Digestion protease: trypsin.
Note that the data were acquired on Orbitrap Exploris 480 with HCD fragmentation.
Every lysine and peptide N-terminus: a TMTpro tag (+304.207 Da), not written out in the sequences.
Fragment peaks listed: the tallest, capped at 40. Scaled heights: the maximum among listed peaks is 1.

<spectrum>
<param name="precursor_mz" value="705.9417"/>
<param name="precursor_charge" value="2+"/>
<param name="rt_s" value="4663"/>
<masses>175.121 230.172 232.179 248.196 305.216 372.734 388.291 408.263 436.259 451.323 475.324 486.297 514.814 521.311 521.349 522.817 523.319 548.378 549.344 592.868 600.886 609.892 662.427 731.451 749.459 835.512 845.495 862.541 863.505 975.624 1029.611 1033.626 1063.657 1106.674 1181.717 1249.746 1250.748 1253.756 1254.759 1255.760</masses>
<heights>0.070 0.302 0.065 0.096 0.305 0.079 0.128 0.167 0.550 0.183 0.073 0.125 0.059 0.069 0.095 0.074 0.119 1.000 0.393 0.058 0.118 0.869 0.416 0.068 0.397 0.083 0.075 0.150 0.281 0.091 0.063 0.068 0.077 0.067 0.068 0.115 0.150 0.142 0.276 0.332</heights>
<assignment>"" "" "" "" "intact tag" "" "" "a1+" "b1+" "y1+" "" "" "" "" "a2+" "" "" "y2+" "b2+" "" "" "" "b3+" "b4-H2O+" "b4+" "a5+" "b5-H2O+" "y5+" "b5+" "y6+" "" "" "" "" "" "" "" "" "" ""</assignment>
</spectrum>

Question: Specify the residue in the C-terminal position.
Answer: That is lysine (K).

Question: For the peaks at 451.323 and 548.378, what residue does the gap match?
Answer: The match is proline (P): gap 97.055, residue mass 97.053.

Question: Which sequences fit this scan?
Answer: MILSNPK - 99%

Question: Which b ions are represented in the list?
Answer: b1, b2, b3, b4 and b5.

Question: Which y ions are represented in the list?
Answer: y1, y2, y5 and y6.

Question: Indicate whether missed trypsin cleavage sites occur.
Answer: Missed sites: 0.